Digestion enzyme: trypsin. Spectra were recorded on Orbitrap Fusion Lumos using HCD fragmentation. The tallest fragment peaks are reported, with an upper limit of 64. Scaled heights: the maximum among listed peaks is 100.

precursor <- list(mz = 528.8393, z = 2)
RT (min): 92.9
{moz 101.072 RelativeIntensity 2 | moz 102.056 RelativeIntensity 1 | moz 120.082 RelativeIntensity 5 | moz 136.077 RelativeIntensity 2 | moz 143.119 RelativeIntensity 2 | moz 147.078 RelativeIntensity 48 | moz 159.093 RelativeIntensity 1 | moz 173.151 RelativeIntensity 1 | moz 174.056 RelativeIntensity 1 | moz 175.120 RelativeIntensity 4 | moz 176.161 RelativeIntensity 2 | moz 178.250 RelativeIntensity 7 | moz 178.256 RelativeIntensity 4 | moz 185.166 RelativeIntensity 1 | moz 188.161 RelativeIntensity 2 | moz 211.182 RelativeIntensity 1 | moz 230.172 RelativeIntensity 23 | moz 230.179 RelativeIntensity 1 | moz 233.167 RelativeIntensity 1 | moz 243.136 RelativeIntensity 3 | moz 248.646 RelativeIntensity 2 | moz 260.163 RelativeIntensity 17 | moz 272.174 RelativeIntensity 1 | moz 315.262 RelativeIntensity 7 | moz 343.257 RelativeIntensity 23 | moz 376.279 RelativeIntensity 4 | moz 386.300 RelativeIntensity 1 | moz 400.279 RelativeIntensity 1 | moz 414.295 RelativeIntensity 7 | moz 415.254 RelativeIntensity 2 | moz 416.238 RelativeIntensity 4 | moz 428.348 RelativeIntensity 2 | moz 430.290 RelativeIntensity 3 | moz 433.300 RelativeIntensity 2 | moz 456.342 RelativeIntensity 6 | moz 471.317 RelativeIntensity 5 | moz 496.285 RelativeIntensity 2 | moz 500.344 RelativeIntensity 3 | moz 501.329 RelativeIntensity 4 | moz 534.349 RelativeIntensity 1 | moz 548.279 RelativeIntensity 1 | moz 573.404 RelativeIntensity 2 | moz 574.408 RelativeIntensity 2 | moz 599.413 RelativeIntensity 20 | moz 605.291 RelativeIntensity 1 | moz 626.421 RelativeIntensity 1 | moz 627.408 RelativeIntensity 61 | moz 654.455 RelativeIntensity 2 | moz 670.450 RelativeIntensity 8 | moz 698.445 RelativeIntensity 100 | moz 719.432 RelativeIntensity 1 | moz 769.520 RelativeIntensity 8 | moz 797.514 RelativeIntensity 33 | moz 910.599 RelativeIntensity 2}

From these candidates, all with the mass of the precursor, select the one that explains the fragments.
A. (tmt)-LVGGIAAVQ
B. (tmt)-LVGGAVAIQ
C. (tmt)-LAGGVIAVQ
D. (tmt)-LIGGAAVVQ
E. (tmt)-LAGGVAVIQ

E

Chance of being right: 99%
Fragment matches:
y1 147.078
y2 260.163
b1 343.257
b2 414.295
b3 471.317
b5 627.408
b6 698.445
b7 797.514
b8 910.599
y2-NH3 243.136
a1 315.262
a2 386.300
a5 599.413
a6 670.450
a7 769.520
imm(Q) 101.072
whole tag 230.172